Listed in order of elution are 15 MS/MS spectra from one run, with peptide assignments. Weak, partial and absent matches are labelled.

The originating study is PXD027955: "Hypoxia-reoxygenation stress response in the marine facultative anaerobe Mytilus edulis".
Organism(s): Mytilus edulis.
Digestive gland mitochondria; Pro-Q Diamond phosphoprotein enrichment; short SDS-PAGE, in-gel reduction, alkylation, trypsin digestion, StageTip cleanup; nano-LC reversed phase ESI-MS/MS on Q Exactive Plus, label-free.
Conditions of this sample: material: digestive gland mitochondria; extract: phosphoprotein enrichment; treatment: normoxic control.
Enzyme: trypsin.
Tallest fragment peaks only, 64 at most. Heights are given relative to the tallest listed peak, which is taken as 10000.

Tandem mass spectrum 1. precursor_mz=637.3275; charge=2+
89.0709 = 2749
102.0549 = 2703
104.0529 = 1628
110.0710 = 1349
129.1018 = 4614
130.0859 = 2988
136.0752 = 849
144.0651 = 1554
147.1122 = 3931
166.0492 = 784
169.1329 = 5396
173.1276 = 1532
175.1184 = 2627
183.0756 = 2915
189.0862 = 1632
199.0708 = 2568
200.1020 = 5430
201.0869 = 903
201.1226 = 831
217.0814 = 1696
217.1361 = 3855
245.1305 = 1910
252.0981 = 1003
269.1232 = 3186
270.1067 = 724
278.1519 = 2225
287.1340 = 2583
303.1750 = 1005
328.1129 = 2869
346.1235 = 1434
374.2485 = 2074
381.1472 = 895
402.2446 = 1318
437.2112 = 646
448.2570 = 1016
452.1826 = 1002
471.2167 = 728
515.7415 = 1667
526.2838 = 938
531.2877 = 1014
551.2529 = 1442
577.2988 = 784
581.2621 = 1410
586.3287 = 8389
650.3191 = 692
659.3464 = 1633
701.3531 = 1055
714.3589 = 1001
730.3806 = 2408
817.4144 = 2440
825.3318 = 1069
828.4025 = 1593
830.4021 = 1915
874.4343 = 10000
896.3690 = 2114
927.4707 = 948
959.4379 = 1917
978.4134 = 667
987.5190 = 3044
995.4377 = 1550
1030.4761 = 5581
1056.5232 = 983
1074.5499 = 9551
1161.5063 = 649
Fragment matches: 874.4343: y8+, 1074.5499: y10+, 200.1020: b2+, 269.1232: b3-H2O+, 987.5190: y9+, 183.0756: b2-NH3+, 102.0549: immonium E, 175.1184: y1+, 287.1340: b3+, 817.4144: y7+, 730.3806: y6+, 659.3464: y5+, 402.2446: y3+, 531.2877: y4+, 303.1750: y2+, 270.1067: b3-NH3+
Best candidate: AQSLGSAQEVQR
Match probability: 99%
Next best: none
Observed mass: 1272.640 Da
Probably co-isolated: DTEVNHEAVMK, charge 2, m/z 636.80; its peaks: 147.1122: y1+, 217.0814: b2+, 278.1519: y2+, 346.1235: b3+, 448.2570: y4+, 577.2988: y5+, 714.3589: y6+, 825.3318: b7+, 828.4025: y7+, 896.3690: b8+, 927.4707: y8+, 995.4377: b9+

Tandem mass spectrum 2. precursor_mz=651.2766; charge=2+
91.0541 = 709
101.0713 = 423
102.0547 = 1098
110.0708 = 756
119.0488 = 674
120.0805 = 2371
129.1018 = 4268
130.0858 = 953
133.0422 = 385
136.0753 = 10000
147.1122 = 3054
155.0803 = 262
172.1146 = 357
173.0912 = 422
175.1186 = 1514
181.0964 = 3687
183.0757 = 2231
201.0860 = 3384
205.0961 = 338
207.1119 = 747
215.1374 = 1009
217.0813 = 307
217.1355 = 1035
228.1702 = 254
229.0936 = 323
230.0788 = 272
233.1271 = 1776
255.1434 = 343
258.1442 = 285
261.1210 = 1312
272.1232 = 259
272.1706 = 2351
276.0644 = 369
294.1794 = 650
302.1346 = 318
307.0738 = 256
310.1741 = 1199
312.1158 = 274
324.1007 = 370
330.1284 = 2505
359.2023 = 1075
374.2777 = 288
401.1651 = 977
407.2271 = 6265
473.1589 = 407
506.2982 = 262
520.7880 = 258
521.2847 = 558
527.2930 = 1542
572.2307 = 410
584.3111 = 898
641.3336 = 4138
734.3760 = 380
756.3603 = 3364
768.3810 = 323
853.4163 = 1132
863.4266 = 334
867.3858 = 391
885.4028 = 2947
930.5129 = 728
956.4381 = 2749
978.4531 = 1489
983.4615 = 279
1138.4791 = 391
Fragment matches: 136.0753: immonium Y, 407.2271: y3+, 129.1018: y1-H2O+, 147.1122: y1+, 978.4531: y8+, 310.1741: y2+, 102.0547: immonium E, 130.0858: y1-NH3+, 473.1589: int(DENN), 1138.4791: y9+, 133.0422: immonium C(cam), 734.3760: y6+, 324.1007: b2+, 863.4266: y7+, 506.2982: y4+
Best candidate: YC(+57.02)DENNVPYK
Match probability: 99%
Next best: none
Observed mass: 1300.539 Da

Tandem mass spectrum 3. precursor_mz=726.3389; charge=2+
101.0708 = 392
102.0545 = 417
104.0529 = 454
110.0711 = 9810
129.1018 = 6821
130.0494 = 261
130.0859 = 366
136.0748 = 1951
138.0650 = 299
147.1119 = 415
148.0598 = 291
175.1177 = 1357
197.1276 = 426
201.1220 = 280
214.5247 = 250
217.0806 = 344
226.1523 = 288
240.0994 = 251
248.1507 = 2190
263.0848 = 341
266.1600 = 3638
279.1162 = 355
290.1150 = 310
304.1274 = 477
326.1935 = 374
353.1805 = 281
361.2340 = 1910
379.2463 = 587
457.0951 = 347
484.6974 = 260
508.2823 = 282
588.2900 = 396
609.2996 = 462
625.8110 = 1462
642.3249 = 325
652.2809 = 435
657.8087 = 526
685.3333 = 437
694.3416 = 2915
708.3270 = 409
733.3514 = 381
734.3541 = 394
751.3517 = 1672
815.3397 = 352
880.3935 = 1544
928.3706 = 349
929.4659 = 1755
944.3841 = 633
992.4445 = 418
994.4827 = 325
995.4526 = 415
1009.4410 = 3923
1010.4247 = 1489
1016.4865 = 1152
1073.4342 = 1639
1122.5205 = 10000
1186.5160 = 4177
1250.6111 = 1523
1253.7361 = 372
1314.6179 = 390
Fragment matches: 1122.5205: y9-CH4SO+, 110.0711: immonium H, 1186.5160: y9+, 1009.4410: y8-CH4SO+, 266.1600: b2+, 694.3416: precursor-CH4SO++, 248.1507: b2-H2O+, 136.0748: immonium Y, 361.2340: b3-H2O+, 751.3517: y6-CH4SO+, 1073.4342: y8+, 880.3935: y7-CH4SO+, 1250.6111: y10-CH4SO+, 625.8110: y10-CH4SO++, 175.1177: y1+, 944.3841: y7+, 379.2463: b3+, 657.8087: y10++, 104.0529: immonium M, 652.2809: y5+, 102.0545: immonium E, 588.2900: y5-CH4SO+, 101.0708: immonium Q, 1314.6179: y10+, 815.3397: y6+, 508.2823: b4+
Best candidate: HKLEEYAQM(+15.99)MR
Match probability: 55%
Next best: HKLEEYAQMM(+15.99)R - 40%
These differ only in where the modification sits.
Observed mass: 1450.663 Da

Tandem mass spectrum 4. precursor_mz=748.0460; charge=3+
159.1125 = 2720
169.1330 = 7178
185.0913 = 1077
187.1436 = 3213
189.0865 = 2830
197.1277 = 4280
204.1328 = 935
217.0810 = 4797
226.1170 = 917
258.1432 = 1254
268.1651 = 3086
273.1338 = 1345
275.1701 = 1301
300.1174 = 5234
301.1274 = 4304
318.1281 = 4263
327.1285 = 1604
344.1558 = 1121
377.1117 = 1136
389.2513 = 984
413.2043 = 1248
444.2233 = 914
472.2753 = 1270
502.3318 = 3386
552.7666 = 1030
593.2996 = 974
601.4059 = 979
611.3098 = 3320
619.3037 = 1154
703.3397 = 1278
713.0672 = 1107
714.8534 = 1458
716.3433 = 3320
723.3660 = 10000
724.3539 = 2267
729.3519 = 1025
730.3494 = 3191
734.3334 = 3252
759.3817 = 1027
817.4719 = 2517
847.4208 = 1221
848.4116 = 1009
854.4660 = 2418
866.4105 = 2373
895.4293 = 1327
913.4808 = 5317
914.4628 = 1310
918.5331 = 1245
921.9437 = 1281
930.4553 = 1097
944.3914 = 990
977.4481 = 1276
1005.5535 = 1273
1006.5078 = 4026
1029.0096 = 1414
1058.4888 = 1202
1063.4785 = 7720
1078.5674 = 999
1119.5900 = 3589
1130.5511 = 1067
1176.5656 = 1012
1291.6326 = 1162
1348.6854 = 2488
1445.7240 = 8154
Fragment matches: 723.3660: y14++, 1445.7240: y14+, 300.1174: int(TSE-H2O), 318.1281: int(TSE), 1119.5900: y10+, 502.3318: y4+, 268.1651: int(PVA), 159.1125: a2+, 817.4719: y7+, 1348.6854: y13+, 327.1285: int(PGGD), 714.8534: y14-NH3++, 921.9437: y19-NH3++, 1005.5535: y9+, 918.5331: y8+, 1291.6326: y12+, 344.1558: int(ATGN), 930.4553: y19++, 389.2513: y3+, 601.4059: y5+, 226.1170: int(APG)
Best candidate: SVPVATGNAPGGDNSTSEVLNKK
Match probability: 99%
Next best: none
Observed mass: 2241.116 Da

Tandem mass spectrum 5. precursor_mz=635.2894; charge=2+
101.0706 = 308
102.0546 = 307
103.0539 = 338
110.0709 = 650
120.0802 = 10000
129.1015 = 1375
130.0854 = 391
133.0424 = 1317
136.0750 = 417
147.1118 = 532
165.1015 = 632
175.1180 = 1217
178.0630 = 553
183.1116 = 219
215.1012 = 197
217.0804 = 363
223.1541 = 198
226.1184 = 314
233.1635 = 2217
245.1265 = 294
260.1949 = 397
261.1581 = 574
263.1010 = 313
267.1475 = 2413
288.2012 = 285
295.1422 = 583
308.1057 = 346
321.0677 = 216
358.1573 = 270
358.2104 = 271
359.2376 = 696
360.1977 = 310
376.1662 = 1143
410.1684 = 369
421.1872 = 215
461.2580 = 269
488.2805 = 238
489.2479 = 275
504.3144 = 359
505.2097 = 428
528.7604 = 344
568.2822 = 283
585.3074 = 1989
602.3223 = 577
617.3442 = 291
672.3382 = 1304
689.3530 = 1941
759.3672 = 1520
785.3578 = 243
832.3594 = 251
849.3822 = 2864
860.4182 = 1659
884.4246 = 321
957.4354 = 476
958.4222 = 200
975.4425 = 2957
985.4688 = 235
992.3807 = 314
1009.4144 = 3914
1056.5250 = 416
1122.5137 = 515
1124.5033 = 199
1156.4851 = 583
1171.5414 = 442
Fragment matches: 120.0802: immonium F, 975.4425: y10+, 267.1475: a2+, 585.3074: y6+, 860.4182: y9+, 759.3672: y8+, 672.3382: y7+, 175.1180: y1+, 295.1422: b2+, 1122.5137: y11+, 957.4354: y10-H2O+, 410.1684: b3+, 217.0804: int(DT), 226.1184: int(PQ), 263.1010: int(FD), 360.1977: y4+, 101.0706: immonium Q, 568.2822: y6-NH3+, 958.4222: y10-NH3+
Best candidate: FFDTSSPQGAGR
Match probability: 90%
Next best: none
Observed mass: 1268.564 Da

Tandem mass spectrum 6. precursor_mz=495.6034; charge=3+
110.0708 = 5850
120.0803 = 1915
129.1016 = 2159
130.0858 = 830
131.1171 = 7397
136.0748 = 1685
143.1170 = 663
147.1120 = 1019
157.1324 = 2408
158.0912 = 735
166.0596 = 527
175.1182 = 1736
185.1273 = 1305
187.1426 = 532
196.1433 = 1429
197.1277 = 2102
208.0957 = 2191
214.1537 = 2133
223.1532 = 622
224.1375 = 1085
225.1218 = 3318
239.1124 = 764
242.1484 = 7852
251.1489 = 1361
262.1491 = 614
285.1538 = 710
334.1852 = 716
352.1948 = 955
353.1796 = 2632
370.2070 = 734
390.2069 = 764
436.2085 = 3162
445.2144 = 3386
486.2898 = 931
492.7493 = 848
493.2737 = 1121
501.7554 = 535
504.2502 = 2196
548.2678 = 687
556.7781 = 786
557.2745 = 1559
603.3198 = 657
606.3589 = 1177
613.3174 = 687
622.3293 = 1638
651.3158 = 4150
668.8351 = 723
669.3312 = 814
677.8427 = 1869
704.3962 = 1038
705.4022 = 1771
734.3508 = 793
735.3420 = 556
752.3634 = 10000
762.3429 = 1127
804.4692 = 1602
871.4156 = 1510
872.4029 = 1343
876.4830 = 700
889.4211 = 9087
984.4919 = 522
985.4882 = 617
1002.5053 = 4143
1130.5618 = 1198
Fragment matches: 752.3634: y6+, 889.4211: y7+, 242.1484: b2+, 110.0708: immonium H, 651.3158: y5+, 1002.5053: y8+, 445.2144: y7++, 225.1218: b2-NH3+, 436.2085: y7-H2O++, 504.2502: y4+, 214.1537: a2+, 120.0803: immonium F, 677.8427: y11-NH3++, 175.1182: y1+, 622.3293: y10++, 557.2745: y9-NH3++, 871.4156: y7-H2O+, 251.1489: int(IH), 872.4029: y7-NH3+, 1130.5618: y9+, 224.1375: b2-H2O+, 352.1948: int(IHT), 492.7493: y8-H2O++, 734.3508: y6-H2O+, 556.7781: y9-H2O++, 239.1124: int(HT), 390.2069: y3+, 158.0912: y1-NH3+, 370.2070: int(QLQ), 334.1852: int(IHT-H2O), 613.3174: y10-H2O++, 603.3198: b10-H2O++, 223.1532: int(IH-CO), 985.4882: y8-H2O+ isotope, 262.1491: y2+, 735.3420: y6-NH3+, 501.7554: y8++, 984.4919: y8-H2O+
Best candidate: LQLQIHTFNQSR
Match probability: 99%
Next best: none
Observed mass: 1483.788 Da

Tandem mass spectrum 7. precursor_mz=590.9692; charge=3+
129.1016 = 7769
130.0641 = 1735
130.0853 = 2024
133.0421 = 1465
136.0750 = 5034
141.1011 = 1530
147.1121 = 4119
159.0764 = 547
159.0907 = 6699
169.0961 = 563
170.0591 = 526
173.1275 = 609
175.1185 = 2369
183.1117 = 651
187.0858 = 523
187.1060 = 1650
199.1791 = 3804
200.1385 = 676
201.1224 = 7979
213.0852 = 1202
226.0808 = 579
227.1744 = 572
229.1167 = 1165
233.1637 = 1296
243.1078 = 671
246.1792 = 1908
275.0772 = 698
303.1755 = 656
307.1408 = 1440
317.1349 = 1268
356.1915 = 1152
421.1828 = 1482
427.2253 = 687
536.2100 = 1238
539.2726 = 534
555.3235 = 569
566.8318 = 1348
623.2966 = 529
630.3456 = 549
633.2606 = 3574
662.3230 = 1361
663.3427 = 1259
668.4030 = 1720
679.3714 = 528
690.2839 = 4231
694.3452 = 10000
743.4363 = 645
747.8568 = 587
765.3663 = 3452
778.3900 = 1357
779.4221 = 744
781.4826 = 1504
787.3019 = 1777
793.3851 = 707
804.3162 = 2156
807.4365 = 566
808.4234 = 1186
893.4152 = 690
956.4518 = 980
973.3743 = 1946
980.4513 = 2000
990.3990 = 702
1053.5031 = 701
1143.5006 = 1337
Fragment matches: 129.1016: y1-H2O+, 159.0907: immonium W, 690.2839: y6+, 147.1121: y1+, 633.2606: y5+, 765.3663: y13++, 804.3162: y7+, 130.0853: y1-NH3+, 973.3743: y8-NH3+, 787.3019: y7-NH3+, 668.4030: b6+, 781.4826: b7+, 421.1828: y3+, 133.0421: immonium C(cam), 307.1408: y2+, 317.1349: y5++, 536.2100: y4+, 356.1915: int(NQI), 990.3990: y8+, 427.2253: int(NQIA)
Best candidate: LKNQIALWNGPDNC(+57.02)K
Match probability: 99%
Next best: none
Observed mass: 1769.886 Da

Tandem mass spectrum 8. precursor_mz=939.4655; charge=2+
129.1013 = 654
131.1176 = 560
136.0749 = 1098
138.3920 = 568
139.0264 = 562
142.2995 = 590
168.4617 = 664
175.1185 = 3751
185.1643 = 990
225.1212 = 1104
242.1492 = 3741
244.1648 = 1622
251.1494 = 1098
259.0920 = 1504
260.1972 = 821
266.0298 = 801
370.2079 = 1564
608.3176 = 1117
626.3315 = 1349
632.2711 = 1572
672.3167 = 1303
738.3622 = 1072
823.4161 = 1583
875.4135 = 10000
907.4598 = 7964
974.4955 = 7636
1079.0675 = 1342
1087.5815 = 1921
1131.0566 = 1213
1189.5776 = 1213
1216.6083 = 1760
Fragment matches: 875.4135: y8+, 974.4955: y9+, 242.1492: b2+, 1087.5815: y10+, 1216.6083: y11+, 244.1648: y2+, 370.2079: b3+, 259.0920: int(EE), 225.1212: b2-NH3+, 136.0749: immonium Y, 129.1013: y1-H2O+
Best candidate: LQQYEELVSTNTNNPK
Match probability: 90%
Next best: none
Observed mass: 1876.916 Da

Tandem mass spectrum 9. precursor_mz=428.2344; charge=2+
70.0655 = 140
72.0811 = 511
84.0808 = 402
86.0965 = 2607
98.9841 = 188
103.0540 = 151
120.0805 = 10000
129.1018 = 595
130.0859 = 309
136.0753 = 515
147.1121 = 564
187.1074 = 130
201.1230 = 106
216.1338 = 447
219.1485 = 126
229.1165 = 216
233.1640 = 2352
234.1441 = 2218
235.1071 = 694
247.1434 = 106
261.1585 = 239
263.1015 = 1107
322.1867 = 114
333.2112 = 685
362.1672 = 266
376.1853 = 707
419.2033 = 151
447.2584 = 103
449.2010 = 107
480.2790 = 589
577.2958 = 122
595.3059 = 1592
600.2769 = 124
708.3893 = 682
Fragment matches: 120.0805: immonium F, 86.0965: immonium L/I, 233.1640: a2+, 234.1441: y2+, 595.3059: y5+, 263.1015: int(DF), 376.1853: b3+, 235.1071: int(DF-CO), 333.2112: y3+, 708.3893: y6+, 129.1018: y1-H2O+, 480.2790: y4+, 147.1121: y1+, 72.0811: immonium V, 216.1338: y2-H2O+, 84.0808: immonium K-NH3, 130.0859: y1-NH3+, 362.1672: int(DFV), 261.1585: b2+, 229.1165: int(LD), 187.1074: int(VS), 219.1485: int(FV-CO), 577.2958: y5-H2O+, 449.2010: int(DFVS), 247.1434: int(FV), 201.1230: int(LD-CO)
Best candidate: FLDFVSK
Match probability: 99%
Next best: none
Observed mass: 854.454 Da

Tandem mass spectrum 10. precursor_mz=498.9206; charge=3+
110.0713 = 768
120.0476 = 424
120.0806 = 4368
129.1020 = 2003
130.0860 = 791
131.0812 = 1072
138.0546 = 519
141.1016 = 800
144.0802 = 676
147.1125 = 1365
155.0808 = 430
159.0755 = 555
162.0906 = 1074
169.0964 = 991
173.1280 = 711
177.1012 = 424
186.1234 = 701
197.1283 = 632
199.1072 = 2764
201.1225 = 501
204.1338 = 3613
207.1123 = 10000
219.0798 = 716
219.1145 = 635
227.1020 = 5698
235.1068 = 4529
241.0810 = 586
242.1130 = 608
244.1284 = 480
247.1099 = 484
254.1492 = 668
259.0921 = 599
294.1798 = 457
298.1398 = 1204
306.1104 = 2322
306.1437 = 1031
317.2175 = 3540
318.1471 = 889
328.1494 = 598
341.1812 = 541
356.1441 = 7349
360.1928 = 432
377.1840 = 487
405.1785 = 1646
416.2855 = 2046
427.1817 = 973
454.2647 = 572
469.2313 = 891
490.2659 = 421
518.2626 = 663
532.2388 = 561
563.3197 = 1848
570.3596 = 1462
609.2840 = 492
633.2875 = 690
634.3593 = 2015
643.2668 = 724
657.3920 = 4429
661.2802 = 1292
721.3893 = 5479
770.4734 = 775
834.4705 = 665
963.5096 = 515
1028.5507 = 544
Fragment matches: 207.1123: a2+, 356.1441: int(PEE), 227.1020: int(PE), 721.3893: y7+, 235.1068: b2+, 657.3920: y7-CH4SO+, 120.0806: immonium F, 204.1338: y2+, 317.2175: y3+, 199.1072: int(PE-CO), 306.1104: int(SAM(+15.99)), 416.2855: y4+, 634.3593: y6+, 129.1020: y1-H2O+, 563.3197: y5+, 405.1785: int(SAM(+15.99)V), 570.3596: y6-CH4SO+, 147.1125: y1+, 661.2802: b6+, 298.1398: int(APE), 131.0812: int(SA-CO), 306.1437: b3+, 169.0964: int(AP), 427.1817: int(APEE), 469.2313: int(PEEI), 318.1471: int(AM(+15.99)V), 141.1016: int(AP-CO), 130.0860: y1-NH3+, 770.4734: y8-CH4SO+, 643.2668: b6-H2O+, 219.0798: int(AM(+15.99)), 173.1280: int(IS-CO), 186.1234: y2-H2O+, 633.2875: a6+, 834.4705: y8+, 219.1145: int(M(+15.99)V-CO), 259.0921: int(EE), 241.0810: int(EE-H2O), 532.2388: b5+, 159.0755: int(SA), 963.5096: y9+, 201.1225: int(IS), 247.1099: int(M(+15.99)V), 360.1928: int(M(+15.99)VL)
Best candidate: SFAPEEISAM(+15.99)VLGK
Match probability: 99%
Next best: none
Observed mass: 1493.740 Da

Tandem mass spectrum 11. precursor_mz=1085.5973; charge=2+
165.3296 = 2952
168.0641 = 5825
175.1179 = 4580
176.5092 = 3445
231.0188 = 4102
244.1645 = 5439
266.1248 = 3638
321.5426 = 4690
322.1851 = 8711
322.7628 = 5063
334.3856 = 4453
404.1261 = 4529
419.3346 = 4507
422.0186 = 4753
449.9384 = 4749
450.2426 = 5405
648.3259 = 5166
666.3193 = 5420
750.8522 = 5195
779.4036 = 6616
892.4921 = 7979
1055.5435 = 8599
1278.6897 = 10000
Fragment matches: 1278.6897: y11+, 322.1851: b3+, 1055.5435: b9+, 892.4921: b8+, 779.4036: b7+, 666.3193: b6+, 450.2426: b4+, 266.1248: int(HQ)
Best candidate: LAHQTDLLYLVNTNLTNVK
Match probability: 90%
Next best: none
Observed mass: 2169.180 Da

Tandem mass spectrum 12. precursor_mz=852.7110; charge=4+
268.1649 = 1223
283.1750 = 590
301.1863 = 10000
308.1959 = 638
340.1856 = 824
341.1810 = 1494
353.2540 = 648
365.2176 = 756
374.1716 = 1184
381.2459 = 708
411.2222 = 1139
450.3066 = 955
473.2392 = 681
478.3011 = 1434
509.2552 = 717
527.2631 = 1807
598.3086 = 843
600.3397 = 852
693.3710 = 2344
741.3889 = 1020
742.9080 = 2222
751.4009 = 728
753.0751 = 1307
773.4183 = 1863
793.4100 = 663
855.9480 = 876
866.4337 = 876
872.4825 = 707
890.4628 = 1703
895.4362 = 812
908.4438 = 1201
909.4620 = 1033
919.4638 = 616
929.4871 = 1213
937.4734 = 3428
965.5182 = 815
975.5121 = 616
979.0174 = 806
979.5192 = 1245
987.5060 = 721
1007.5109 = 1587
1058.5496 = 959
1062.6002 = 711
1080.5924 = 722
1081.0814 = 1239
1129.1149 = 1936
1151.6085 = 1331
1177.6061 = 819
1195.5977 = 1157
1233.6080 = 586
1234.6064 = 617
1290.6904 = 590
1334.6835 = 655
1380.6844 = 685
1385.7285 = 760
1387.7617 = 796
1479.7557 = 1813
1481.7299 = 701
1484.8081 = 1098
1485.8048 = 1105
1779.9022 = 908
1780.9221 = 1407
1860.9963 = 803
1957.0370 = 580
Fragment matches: 301.1863: y3+, 1129.1149: y22++, 773.4183: y7+, 1479.7557: y14-NH3+, 890.4628: y17++, 341.1810: int(PDK), 478.3011: int(PPIGL), 1151.6085: b10+, 753.0751: y22+++, 268.1649: int(PIG), 374.1716: int(PEF), 1195.5977: y11+, 411.2222: int(PIEA), 741.3889: b6+, 1058.5496: y10+, 1779.9022: y17+, 598.3086: y11++, 340.1856: int(PIE), 1177.6061: y11-H2O+, 365.2176: int(PPIG), 1080.5924: y21++, 987.5060: y9+, 381.2459: int(PIGL), 872.4825: y8+, 473.2392: int(VPEF), 308.1959: int(PPI), 975.5121: y19++, 283.1750: y3-H2O+, 1290.6904: y12-H2O+
Best candidate: ITPDKWPIEAPPIGLPVSSTLHADVPEFVPGK
Match probability: 90%
Next best: none
Observed mass: 3406.815 Da

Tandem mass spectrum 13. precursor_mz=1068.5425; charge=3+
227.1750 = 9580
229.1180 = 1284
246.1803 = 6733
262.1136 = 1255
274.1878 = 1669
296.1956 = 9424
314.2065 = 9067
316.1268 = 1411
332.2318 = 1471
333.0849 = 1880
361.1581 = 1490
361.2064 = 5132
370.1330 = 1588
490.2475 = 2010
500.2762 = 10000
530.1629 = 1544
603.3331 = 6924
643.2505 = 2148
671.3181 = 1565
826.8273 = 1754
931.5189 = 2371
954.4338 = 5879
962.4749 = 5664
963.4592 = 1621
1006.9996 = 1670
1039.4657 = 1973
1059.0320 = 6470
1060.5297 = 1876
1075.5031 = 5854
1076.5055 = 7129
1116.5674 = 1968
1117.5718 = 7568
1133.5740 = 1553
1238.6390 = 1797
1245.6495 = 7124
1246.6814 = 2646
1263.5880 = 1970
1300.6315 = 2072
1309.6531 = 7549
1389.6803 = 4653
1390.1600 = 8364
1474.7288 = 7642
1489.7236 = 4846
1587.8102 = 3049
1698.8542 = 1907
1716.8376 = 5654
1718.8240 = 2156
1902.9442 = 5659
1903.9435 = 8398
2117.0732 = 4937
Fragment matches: 227.1750: b2+, 296.1956: b3-H2O+, 314.2065: b3+, 1903.9435: y16+ isotope, 1474.7288: y13+, 1117.5718: y10+, 1245.6495: y11+, 603.3331: y5+, 246.1803: y2+, 1059.0320: y18++, 1902.9442: y16+, 1716.8376: y15+, 361.2064: y3+, 2117.0732: y18+, 1587.8102: y14+, 931.5189: y8+, 1300.6315: y23-NH3++, 490.2475: y4+, 1698.8542: y15-H2O+, 333.0849: int(C(+57.02)GD), 316.1268: int(WE)
Best candidate: LISLC(+57.02)GDNTITLWEINDKGENTILEDVK
Match probability: 99%
Next best: none
Observed mass: 3202.606 Da

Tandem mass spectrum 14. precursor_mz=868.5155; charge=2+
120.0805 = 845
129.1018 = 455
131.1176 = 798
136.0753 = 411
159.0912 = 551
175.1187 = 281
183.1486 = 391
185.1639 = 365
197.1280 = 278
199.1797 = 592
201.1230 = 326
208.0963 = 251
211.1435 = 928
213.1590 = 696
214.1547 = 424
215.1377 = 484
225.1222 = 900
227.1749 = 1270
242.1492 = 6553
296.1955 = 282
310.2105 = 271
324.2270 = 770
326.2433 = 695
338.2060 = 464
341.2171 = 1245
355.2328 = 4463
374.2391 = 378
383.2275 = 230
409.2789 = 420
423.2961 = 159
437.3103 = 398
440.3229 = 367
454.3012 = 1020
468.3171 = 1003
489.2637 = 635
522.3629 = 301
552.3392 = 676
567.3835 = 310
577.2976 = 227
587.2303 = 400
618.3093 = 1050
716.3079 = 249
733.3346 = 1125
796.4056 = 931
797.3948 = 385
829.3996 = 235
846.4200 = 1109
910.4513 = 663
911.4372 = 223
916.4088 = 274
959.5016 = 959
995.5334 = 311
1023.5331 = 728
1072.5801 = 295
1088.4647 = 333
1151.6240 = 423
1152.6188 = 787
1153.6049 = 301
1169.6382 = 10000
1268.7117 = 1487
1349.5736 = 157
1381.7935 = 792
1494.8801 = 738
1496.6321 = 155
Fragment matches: 1169.6382: y10+, 242.1492: b2+, 355.2328: b3+, 1268.7117: y11+, 227.1749: int(IL), 733.3346: y6+, 846.4200: y7+, 618.3093: y5+, 454.3012: int(QILV), 468.3171: b4+, 959.5016: y8+, 211.1435: int(PL), 225.1222: b2-NH3+, 1381.7935: y12+, 1152.6188: y10-NH3+, 324.2270: int(PLL), 1494.8801: y13+, 213.1590: int(LV), 326.2433: int(ILV), 552.3392: int(PLLLD), 489.2637: y4+, 199.1797: int(IL-CO), 338.2060: b3-NH3+, 129.1018: y1-H2O+, 214.1547: a2+, 1151.6240: y10-H2O+, 437.3103: int(PLLL), 183.1486: int(PL-CO), 374.2391: y3+, 440.3229: a4+, 185.1639: int(LV-CO), 567.3835: b5+, 1072.5801: y9+, 197.1280: int(VP), 310.2105: int(LVP), 716.3079: y6-NH3+, 829.3996: y7-NH3+, 423.2961: int(ILVP)
Best candidate: LQILVPLLLDEDNLK
Match probability: 99%
Next best: none
Observed mass: 1735.016 Da

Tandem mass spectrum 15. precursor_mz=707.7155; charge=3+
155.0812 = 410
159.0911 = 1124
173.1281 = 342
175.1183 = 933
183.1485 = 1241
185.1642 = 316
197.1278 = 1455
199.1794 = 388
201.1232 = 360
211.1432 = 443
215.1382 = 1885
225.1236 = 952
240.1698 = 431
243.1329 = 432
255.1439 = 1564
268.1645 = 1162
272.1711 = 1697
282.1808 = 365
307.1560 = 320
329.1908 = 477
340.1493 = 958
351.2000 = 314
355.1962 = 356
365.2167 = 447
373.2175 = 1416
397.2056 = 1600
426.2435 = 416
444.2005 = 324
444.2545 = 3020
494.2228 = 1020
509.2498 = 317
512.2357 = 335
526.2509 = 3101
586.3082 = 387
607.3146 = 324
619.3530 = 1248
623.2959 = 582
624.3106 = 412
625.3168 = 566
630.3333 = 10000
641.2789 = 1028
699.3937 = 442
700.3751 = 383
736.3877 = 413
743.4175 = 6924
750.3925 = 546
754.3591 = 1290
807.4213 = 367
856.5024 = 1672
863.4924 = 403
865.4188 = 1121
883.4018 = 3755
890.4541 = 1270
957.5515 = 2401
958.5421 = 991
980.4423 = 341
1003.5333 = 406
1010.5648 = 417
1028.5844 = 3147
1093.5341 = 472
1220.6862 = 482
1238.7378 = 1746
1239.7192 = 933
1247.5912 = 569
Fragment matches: 630.3333: y5+, 743.4175: y6+, 883.4018: b8+, 1028.5844: y9+, 526.2509: int(PGLEE), 444.2545: y4+, 957.5515: y8+, 215.1382: a2+, 272.1711: y2+, 856.5024: y7+, 397.2056: int(PGLE), 255.1439: y2-NH3+, 373.2175: y3+, 754.3591: b7+, 183.1485: int(PI-CO), 268.1645: int(PGL), 159.0911: immonium W, 494.2228: b5-H2O+, 340.1493: b3-H2O+, 225.1236: b2-H2O+, 175.1183: y1+, 625.3168: b6+, 1093.5341: b10+, 211.1432: int(PI), 243.1329: b2+, 426.2435: y4-H2O+, 155.0812: int(PG), 282.1808: int(PIA), 512.2357: b5+, 307.1560: y5-NH3++
Best candidate: ELDPGLEEPIATLIWATPR
Match probability: 99%
Next best: none
Observed mass: 2120.125 Da